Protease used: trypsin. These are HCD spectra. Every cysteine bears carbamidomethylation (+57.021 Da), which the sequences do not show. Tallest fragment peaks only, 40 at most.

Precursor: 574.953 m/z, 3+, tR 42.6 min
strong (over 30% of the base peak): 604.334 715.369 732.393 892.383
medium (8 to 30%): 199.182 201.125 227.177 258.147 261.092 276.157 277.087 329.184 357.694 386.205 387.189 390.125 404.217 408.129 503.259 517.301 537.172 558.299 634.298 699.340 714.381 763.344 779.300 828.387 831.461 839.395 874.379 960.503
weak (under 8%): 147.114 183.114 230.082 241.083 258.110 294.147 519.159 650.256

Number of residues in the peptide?
Length: 14 residues.

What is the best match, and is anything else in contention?
LLEM[+15.9949]MEEVQSLQEK [probable, 90%]; LLEMM[+15.9949]EEVQSLQEK [outside chance, 10%]
Positional isomers that this scan does not fully resolve.

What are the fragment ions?
* 147.114 = y1
* 183.114 = int SL-H2O
* 199.182 = a2
* 201.125 = int SL
* 227.177 = b2
* 258.110 = int QE
* 258.147 = y2-H2O
* 261.092 = int ME
* 276.157 = y2
* 277.087 = int EM[+15.9949]
* 329.184 = int QSL
* 357.694 = y6-H2O(2+)
* 386.205 = y3-H2O
* 387.189 = y3-NH3
* 404.217 = y3
* 408.129 = int EM[+15.9949]M
* 503.259 = b4
* 517.301 = y4
* 537.172 = int EM[+15.9949]ME
* 604.334 = y5
* 634.298 = b5
* 699.340 = b6-CH4SO
* 714.381 = y6-H2O
* 715.369 = y6-NH3
* 732.393 = y6
* 763.344 = b6
* 828.387 = b7-CH4SO
* 831.461 = y7
* 874.379 = b7-H2O
* 892.383 = b7
* 960.503 = y8

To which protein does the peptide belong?
Myotubularin-related protein 12 (MTMR12, Q9C0I1), residues 664 to 677.

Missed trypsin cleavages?
None.